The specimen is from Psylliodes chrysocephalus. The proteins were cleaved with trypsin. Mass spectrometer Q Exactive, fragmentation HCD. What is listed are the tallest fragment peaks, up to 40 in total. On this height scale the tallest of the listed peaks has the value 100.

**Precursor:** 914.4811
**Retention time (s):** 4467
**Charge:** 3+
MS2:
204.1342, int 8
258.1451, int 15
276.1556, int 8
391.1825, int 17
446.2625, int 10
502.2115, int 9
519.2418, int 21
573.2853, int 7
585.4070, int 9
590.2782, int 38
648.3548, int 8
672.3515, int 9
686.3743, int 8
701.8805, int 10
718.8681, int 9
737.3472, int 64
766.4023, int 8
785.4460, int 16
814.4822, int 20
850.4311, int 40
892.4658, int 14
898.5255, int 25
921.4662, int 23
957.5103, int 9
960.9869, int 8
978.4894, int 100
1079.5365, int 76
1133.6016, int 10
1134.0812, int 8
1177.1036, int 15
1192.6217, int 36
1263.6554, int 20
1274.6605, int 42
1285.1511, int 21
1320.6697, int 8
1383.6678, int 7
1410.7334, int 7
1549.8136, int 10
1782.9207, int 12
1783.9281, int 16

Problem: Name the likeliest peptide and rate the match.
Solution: VKETVDLIGTSTSFALTGAIFAQDEK
Match probability: 0.99

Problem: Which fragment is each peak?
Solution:
| m/z | ion |
|---|---|
| 258.1451 | y2-18 |
| 276.1556 | y2 |
| 391.1825 | y3 |
| 502.2115 | y4-17 |
| 519.2418 | y4 |
| 590.2782 | y5 |
| 672.3515 | b6 |
| 737.3472 | y6 |
| 766.4023 | b15-18^2+ |
| 785.4460 | b7 |
| 850.4311 | y7 |
| 898.5255 | b8 |
| 921.4662 | y8 |
| 978.4894 | y9 |
| 1079.5365 | y10 |
| 1134.0812 | y22-17^2+ |
| 1192.6217 | y11 |
| 1263.6554 | y12 |
| 1410.7334 | y13 |
| 1549.8136 | b15 |

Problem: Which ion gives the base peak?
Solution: The peak at m/z 978.4894 is y9: the last 9 residues (GAIFAQDEK), charge 1+.

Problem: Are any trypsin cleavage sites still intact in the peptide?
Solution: Missed cleavage count: 1; located after K2.

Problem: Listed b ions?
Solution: b6, b7, b8 and b15.

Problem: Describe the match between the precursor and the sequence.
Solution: The calculated m/z is 914.4796, so the error is +1.6 ppm.